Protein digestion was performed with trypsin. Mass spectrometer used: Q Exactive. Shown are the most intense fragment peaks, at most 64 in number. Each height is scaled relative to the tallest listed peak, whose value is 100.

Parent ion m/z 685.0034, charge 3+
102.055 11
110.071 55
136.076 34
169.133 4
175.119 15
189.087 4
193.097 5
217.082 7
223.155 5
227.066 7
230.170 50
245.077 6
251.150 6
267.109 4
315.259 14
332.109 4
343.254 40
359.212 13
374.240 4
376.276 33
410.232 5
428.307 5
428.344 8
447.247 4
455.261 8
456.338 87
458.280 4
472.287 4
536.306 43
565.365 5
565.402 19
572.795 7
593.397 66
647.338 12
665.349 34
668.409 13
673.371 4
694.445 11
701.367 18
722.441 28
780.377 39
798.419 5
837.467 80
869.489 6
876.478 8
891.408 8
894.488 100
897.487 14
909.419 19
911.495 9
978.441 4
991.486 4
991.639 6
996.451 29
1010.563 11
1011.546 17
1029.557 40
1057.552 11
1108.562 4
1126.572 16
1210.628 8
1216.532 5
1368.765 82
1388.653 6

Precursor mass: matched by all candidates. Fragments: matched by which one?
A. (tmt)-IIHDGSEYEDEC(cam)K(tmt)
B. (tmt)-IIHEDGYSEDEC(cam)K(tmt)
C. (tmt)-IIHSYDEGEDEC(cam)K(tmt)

(tmt)-IIHEDGYSEDEC(cam)K(tmt), choice B.

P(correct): 99%
Fragment matches: 894.488 is b6+; 456.338 is b2+; 837.467 is b5+; 593.397 is b3+; 110.071 is imm. H; 230.170 is tag ion; 536.306 is y2+; 343.254 is b1+; 1029.557 is a7+; 780.377 is y4+; 665.349 is y3+; 136.076 is imm. Y; 376.276 is y1+; 996.451 is y6+; 722.441 is b4+; 909.419 is y5+; 565.402 is a3+; 1126.572 is b8-H2O+; 315.259 is a1+; 647.338 is y3-H2O+; 102.055 is imm. E; 694.445 is a4+; 1057.552 is b7+; 428.344 is a2+; 891.408 is y5-H2O+; 876.478 is b6-H2O+; 227.066 is int(ED-H2O); 217.082 is int(SE); 572.795 is b8++; 251.150 is int(IH); 245.077 is int(ED); 1388.653 is b10+; 223.155 is int(IH-CO); 410.232 is b5-H2O++; 1216.532 is y8+; 189.087 is int(SE-CO); 267.109 is int(HE); 978.441 is y6-H2O+; 332.109 is int(SED)